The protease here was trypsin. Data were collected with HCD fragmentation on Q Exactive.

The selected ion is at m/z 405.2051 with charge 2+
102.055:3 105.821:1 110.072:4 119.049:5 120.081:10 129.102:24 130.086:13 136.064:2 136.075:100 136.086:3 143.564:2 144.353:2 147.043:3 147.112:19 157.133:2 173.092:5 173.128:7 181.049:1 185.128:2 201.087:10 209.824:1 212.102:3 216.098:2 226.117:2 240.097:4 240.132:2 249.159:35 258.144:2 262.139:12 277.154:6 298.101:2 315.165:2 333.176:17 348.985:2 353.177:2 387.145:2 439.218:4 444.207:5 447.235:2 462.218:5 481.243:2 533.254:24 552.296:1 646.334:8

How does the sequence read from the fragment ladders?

The neutral mass of the precursor (m/z 405.2051, 2+) is 808.396 Da.

y ladder, read from the C-terminal end, beginning with water plus a proton (19.018):
y1 147.112: +128.094 = K
y2 262.139: +115.027 = D
y3 333.176: +71.037 = A
y4 462.218: +129.042 = E
y5 533.254: +71.036 = A
y6 646.334: +113.080 = L/I
From the end of the y ladder to the whole peptide (MH+): 163.07 = Y

The assignment is YLAEADK, and calculation gives its mass as 808.397 Da. These steps cannot tell L from I.

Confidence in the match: very high
Labelled peaks: immonium E 102.06, y1-H2O 129.10, y1-NH3 130.09, immonium Y 136.08, y1 147.11, int. LA-CO 157.13, int. AE-CO 173.09, int. LA 185.13, int. AE 201.09, a2 249.16, y2 262.14, b2 277.15, y3-H2O 315.17, y3 333.18, y4-H2O 444.21, y4 462.22, y5 533.25, y6 646.33